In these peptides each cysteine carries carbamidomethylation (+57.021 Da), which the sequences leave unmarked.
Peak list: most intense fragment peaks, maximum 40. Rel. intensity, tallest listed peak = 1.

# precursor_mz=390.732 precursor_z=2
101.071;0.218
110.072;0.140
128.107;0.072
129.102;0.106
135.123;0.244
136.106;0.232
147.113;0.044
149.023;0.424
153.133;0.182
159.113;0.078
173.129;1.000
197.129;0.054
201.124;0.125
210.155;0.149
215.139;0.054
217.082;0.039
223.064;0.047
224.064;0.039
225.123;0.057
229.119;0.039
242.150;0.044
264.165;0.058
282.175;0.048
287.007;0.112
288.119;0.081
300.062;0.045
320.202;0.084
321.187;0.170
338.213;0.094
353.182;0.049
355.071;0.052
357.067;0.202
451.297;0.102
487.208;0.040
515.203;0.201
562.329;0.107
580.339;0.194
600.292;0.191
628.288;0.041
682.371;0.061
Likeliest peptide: TVEGAGLK(+6.02)
Conf.: leaning, 70%
Other candidates: -
Peak labels:
101.071;0.218 ?
110.072;0.140 ?
128.107;0.072 ?
129.102;0.106 ?
135.123;0.244 y1-H2O+
136.106;0.232 y1-NH3+
147.113;0.044 ?
149.023;0.424 ?
153.133;0.182 y1+
159.113;0.078 ?
173.129;1.000 a2+
197.129;0.054 ?
201.124;0.125 b2+
210.155;0.149 ?
215.139;0.054 ?
217.082;0.039 ?
223.064;0.047 ?
224.064;0.039 ?
225.123;0.057 ?
229.119;0.039 ?
242.150;0.044 AGL internal
264.165;0.058 ?
282.175;0.048 ?
287.007;0.112 ?
288.119;0.081 ?
300.062;0.045 ?
320.202;0.084 ?
321.187;0.170 ?
338.213;0.094 ?
353.182;0.049 ?
355.071;0.052 ?
357.067;0.202 ?
451.297;0.102 y5+
487.208;0.040 ?
515.203;0.201 ?
562.329;0.107 y6-H2O+
580.339;0.194 y6+
600.292;0.191 ?
628.288;0.041 ?
682.371;0.061 ?

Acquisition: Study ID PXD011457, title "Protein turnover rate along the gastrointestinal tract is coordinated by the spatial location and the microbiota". The sample under study is from Mus musculus. Epithelial cells were lysed in boiling SDS buffer, digested with LysC by FASP and fractionated by SAX into pH fractions. Mucus samples were prepared by FASP with guanidinium chloride. Analysis was by nanoLC-MS/MS on a Q Exactive. Sample conditions: treatment: germ-free. Fragmentation method: HCD.